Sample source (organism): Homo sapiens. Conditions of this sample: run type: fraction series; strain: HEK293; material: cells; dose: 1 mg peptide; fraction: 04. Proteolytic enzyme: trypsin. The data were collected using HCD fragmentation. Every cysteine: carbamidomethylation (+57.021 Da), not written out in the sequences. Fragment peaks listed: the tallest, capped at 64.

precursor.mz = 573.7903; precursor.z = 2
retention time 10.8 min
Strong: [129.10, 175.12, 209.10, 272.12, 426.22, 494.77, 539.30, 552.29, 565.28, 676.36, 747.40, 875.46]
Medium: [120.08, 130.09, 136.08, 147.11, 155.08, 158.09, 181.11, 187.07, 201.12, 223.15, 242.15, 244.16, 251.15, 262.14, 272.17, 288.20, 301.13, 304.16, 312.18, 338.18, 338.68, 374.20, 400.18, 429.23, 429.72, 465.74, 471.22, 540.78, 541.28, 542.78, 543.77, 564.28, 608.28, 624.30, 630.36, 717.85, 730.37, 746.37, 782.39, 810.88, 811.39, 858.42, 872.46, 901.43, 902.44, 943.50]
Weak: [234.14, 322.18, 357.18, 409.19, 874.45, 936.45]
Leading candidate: (+43.01)-DLQAHINHR
Certainty: very strong
Calculated mass: 1145.5690 Da
Error: -2.6 ppm
Cleavages seen: 8 of 8
Protein match: E3 ubiquitin-protein ligase Hakai (CBLL1, Q75N03)
Protein's organism: Homo sapiens
Measured neutral mass: 1145.566 Da
Matched peaks:
m/z 158.09: y1-NH3
m/z 175.12: y1
m/z 181.11: int(AH-CO)
m/z 209.10: int(AH)
m/z 223.15: int(HI-CO)
m/z 242.15: int(LQ)
m/z 251.15: int(HI)
m/z 272.12: b2
m/z 312.18: y2
m/z 322.18: int(AHI)
m/z 338.68: y5++
m/z 374.20: y6++
m/z 400.18: b3
m/z 409.19: y3-NH3
m/z 426.22: y3
m/z 429.72: y7-NH3++
m/z 471.22: b4
m/z 494.77: y8++
m/z 539.30: y4
m/z 565.28: parent-NH3++
m/z 608.28: b5
m/z 676.36: y5
m/z 730.37: y6-NH3
m/z 747.40: y6
m/z 858.42: y7-NH3
m/z 875.46: y7